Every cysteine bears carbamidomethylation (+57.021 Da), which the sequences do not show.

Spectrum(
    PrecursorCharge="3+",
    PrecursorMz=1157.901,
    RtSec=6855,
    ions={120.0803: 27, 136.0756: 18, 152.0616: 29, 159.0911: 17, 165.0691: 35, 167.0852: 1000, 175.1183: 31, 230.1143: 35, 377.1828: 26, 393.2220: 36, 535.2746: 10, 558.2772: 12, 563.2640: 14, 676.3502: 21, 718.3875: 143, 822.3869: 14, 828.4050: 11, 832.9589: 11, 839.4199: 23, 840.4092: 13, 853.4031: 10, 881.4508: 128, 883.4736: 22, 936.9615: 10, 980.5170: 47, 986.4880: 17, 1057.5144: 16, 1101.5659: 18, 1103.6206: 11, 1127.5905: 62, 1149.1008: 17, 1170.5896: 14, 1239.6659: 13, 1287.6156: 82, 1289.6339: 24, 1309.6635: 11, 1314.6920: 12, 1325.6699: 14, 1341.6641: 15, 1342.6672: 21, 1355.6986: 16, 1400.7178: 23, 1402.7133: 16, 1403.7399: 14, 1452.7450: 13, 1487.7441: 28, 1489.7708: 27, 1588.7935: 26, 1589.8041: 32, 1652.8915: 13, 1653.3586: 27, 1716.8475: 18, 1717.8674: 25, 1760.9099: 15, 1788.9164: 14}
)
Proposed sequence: TQFWLYFAGNLASGGAAGATSLCFVYPLDFAR
Chance of being right: 99%
Next best: none close
Formula: C163H231N39O44S
Bonds covered: 19 of 31
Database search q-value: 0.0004
Species: Homo sapiens
Observed mass: 3470.681 Da
Marked peaks:
| m/z | ion |
|---|---|
| 175.1183 | y1 |
| 393.2220 | y3 |
| 718.3875 | y6 |
| 881.4508 | y7 |
| 980.5170 | y8 |
| 1127.5905 | y9 |
| 1287.6156 | y10 |
| 1400.7178 | y11 |
| 1487.7441 | y12 |
| 1588.7935 | y13 |
| 1716.8475 | y15 |
| 230.1143 | b2 |
| 377.1828 | b3 |
| 563.2640 | b4 |
| 676.3502 | b5 |
| 839.4199 | b6 |
| 986.4880 | b7 |
| 1057.5144 | b8 |
| 1341.6641 | b11 |
| 1170.5896 | y23-H2O^2+ |
| 822.3869 | b6-NH3 |
| 120.0803 | F immonium |
| 136.0756 | Y immonium |
| 159.0911 | W immonium |
| 1342.6672 | b11 M+1 |
| 1589.8041 | y13 M+1 |

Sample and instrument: Species: Homo sapiens. The proteins had been digested by trypsin. Measured on Orbitrap Fusion Lumos (HCD).